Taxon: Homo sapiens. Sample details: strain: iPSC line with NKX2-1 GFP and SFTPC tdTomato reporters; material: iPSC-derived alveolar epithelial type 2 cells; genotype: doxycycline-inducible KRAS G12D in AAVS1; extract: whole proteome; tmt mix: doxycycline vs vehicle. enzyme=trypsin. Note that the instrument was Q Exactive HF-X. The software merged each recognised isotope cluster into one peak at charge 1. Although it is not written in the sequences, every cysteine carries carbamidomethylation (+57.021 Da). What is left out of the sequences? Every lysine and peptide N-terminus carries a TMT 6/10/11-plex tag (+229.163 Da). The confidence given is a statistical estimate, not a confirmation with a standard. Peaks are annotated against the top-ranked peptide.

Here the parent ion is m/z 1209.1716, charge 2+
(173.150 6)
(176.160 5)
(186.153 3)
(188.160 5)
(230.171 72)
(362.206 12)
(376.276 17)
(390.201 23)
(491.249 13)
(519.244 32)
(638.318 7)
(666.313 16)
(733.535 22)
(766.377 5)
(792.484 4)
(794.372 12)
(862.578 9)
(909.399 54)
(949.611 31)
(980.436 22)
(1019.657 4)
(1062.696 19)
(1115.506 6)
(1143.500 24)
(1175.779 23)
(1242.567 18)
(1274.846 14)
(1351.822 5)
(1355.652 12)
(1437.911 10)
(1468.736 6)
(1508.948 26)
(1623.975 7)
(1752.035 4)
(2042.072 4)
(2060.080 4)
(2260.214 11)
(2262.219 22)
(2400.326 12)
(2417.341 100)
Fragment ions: 376.276 y1, 733.535 y2, 862.578 y3, 949.611 y4, 1062.696 y5, 1175.779 y6, 1274.846 y7, 1437.911 y8, 1508.948 y9, 1623.975 y10, 1752.035 y11, 390.201 b1, 519.244 b2, 666.313 b3, 794.372 b4, 909.399 b5, 980.436 b6, 1143.500 b7, 1242.567 b8, 1355.652 b9, 1468.736 b10, 2042.072 b13, 362.206 a1, 491.249 a2, 638.318 a3, 766.377 a4, 1115.506 a7, 2417.341 prec, 230.171 whole tag
What it could be:
  CEFQDAYVLLSEKK: 0.99
Precursor mass error: +0.2 ppm | Explained intensity: 89% | Measured neutral mass: 2416.329 Da | Order not fixed by the main ion series: none